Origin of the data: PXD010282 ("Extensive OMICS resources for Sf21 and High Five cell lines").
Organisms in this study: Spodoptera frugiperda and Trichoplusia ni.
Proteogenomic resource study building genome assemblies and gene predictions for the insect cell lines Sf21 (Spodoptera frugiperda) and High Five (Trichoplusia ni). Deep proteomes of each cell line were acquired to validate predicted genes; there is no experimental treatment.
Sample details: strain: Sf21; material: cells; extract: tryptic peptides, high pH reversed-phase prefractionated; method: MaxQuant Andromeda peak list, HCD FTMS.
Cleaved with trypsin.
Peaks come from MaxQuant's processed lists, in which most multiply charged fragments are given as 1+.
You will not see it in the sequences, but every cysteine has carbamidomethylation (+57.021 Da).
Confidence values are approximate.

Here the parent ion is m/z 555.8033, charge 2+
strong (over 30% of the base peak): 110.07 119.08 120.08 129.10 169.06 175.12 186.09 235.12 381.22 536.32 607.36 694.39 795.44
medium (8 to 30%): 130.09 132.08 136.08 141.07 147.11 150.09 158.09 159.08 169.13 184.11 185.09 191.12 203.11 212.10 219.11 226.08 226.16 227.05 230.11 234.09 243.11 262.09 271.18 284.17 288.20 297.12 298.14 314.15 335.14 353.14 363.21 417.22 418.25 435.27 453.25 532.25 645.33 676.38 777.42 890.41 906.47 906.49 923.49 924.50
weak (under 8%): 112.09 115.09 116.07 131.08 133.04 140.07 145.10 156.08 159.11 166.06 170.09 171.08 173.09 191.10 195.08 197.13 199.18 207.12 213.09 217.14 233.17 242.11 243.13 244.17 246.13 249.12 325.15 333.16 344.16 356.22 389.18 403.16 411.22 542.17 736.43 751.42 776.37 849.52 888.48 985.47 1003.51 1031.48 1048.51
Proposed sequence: TCLELIPHK
Match probability: 90%
Modifications: only the fixed ones | Elemental formula: C49H83N13O14S | Share of listed intensity explained: 17% | Order not shown by the fragments: T1-C2, E4-I6
Peak labels: y1 at 147.11, y2 at 284.17, y3 at 381.22, y6 at 736.43, y7 at 849.52, b2 at 262.09, y1-H2O at 129.10, y1-NH3 at 130.09, y3-H2O at 363.21, a2 at 234.09, H immonium at 110.07, C(cam) immonium at 133.04